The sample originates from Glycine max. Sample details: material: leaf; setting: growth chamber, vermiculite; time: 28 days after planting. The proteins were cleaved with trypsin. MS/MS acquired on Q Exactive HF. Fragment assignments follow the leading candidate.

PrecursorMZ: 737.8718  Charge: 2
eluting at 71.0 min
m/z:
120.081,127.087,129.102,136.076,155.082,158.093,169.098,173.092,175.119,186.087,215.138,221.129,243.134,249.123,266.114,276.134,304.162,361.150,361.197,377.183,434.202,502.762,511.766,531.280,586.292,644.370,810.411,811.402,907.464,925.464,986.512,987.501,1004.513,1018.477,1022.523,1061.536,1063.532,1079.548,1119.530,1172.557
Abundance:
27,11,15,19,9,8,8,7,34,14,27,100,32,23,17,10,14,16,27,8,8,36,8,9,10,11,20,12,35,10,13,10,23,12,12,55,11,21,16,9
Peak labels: 175.119 [y1] | 1018.477 [y8] | 1119.530 [y9] | 243.134 [b2] | 158.093 [y1-NH3] | 215.138 [a2]
Best hit: LEITTEQEDQIR
ID confidence: 90%
Other possibilities: n/a
PTMs: none
Precursor mass error: -1.4 ppm
Matched intensity: 17%
Bond coverage: 4 of 11
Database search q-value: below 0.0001
Order taken from the database: L1-E2, T5-I11